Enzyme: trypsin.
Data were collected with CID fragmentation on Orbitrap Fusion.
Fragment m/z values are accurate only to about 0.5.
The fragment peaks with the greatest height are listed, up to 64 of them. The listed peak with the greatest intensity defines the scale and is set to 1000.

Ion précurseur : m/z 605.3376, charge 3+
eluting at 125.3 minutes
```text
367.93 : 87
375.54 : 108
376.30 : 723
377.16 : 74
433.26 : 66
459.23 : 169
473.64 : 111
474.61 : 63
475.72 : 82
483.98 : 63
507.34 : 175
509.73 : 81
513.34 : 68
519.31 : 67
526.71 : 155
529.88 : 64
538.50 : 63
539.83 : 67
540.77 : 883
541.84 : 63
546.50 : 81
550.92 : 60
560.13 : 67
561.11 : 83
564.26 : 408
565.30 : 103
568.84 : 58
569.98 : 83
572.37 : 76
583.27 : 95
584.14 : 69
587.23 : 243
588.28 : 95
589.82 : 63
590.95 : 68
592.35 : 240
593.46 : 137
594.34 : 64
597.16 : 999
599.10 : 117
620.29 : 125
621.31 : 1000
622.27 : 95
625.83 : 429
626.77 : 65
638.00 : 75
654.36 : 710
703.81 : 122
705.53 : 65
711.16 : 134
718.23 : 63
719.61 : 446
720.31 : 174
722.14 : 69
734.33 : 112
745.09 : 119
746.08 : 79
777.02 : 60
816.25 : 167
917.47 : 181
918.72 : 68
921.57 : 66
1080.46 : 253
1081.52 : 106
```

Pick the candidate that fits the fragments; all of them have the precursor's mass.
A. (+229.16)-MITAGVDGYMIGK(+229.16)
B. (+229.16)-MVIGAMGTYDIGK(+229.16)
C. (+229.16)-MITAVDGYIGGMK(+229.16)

(+229.16)-MITAVDGYIGGMK(+229.16), listed as C.

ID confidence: 99%
Fragment ions: 376.30 (y1) | 507.34 (y2) | 564.26 (y3) | 621.31 (y4) | 734.33 (y5) | 367.93 (y5++) | 620.29 (y10++) | 917.47 (b7) | 459.23 (b7++) | 1080.46 (b8) | 540.77 (b8++) | 597.16 (b9++) | 625.83 (b10++) | 654.36 (b11++) | 719.61 (b12++) | 377.16 (y1 isotope) | 565.30 (y3 isotope) | 622.27 (y4 isotope) | 1081.52 (b8 isotope)